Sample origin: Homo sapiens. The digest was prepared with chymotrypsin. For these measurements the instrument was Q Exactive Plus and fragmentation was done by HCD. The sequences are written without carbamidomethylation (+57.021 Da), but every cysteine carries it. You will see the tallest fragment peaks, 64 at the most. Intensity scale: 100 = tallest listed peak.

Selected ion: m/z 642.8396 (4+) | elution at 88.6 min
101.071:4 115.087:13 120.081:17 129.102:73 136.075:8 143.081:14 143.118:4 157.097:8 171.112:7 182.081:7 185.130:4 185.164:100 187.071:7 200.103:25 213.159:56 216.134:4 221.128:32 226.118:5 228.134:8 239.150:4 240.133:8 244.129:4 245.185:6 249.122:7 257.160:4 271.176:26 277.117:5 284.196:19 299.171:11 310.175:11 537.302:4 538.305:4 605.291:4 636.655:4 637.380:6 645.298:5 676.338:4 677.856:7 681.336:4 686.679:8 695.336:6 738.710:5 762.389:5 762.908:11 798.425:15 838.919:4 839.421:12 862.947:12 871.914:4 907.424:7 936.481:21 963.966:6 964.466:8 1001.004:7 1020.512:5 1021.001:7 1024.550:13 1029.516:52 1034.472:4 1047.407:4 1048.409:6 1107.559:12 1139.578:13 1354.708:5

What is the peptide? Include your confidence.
{"IVAAGVGEFEAGISKN(+0.98)GQTREHALL": "98%"}

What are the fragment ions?
101.071  imm(Q)
115.087  int. AA-CO
120.081  imm(F)
129.102  int. GV-CO
143.081  int. AA
143.118  int. VA-CO
157.097  int. GV
171.112  int. VA
185.164  a2
187.071  int. GE
200.103  int. AAG
213.159  b2
216.134  int. SK
228.134  int. AGV
244.129  int. KN(+0.98)
245.185  y2
249.122  int. EF-CO
277.117  int. EF
284.196  b3
299.171  int. VAAG
677.856  y12++
686.679  y19+++
738.710  y21+++
762.389  y22+++
762.908  y14++
798.425  y15++
862.947  y16++
936.481  y17++
1001.004  y18++
1020.512  y19-H2O++
1021.001  y19-NH3++
1024.550  y9
1029.516  y19++
1107.559  y21++
1139.578  y10
1354.708  y12

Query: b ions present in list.
b2 and b3.

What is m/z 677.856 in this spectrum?
Ion y12++ is the peak at m/z 677.856: the last 12 residues (SKNGQTREHALL), charge 2+.